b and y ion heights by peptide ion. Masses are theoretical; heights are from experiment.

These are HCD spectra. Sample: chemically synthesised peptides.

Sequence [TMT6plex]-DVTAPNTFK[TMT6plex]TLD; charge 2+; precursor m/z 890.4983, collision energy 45
(345.197, 100%) <b1+>
(444.266, 34%) <b2+>
(545.313, 40%) <b3+>
(616.350, 20%) <b4+>
(705.434, 5%) <y4+>
(713.403, 1%) <b5+>
(716.914, 1%) <b9++>
(827.446, 3%) <b6+>
(852.503, 2%) <y5+>
(928.494, 1%) <b7+>
(953.551, 1%) <y6+>
(1164.646, 2%) <y8+>

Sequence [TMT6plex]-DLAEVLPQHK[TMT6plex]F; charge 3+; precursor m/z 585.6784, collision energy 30
(330.705, 21%) <y3++>
(345.197, 2%) <b1+>
(394.734, 2%) <y4++>
(443.261, 100%) <y5++>
(458.281, 3%) <b2+>
(499.803, 8%) <y6++>
(523.344, 20%) <y2+>
(529.318, 6%) <b3+>
(549.337, 3%) <y7++>
(616.845, 5%) <b9++>
(658.361, 41%) <b4+>
(660.403, 28%) <y3+>
(757.429, 59%) <b5+>
(788.462, 6%) <y4+>
(870.513, 49%) <b6+>
(885.514, 35%) <y5+>
(1095.625, 4%) <b8+>

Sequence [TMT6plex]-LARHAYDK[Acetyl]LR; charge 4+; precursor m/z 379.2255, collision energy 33
(144.605, 2%) <y2++>
(175.119, 75%) <y1+>
(229.658, 6%) <y3++>
(236.489, 13%) <b4+++>
(260.168, 3%) <b5+++>
(285.700, 40%) <b3++>
(288.203, 91%) <y2+>
(343.254, 9%) <b1+>
(354.229, 100%) <b4++>
(389.748, 89%) <b5++>
(414.291, 6%) <b2+>
(458.309, 59%) <y3+>
(471.280, 15%) <b6++>
(528.793, 65%) <b7++>
(570.393, 30%) <b3+>
(573.336, 81%) <y4+>
(736.399, 11%) <y5+>

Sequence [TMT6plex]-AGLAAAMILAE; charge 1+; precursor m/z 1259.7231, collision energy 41
(301.207, 23%) <b1+>
(332.182, 1%) <y3+>
(358.229, 56%) <b2+>
(471.313, 73%) <b3+>
(542.350, 93%) <b4+>
(613.387, 100%) <b5+>
(684.424, 82%) <b6+>
(815.465, 22%) <b7+>
(928.549, 3%) <b8+>

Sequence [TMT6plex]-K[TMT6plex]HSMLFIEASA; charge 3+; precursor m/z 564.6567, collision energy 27
(177.087, 37%) <y2+>
(248.124, 5%) <y3+>
(362.747, 1%) <b2++>
(377.167, 1%) <y4+>
(406.263, 1%) <b3++>
(471.783, 8%) <b4++>
(528.325, 30%) <b5++>
(601.860, 100%) <b6++>
(658.402, 57%) <b7++>
(722.923, 97%) <b8++>
(758.442, 46%) <b9++>
(801.958, 2%) <b10++>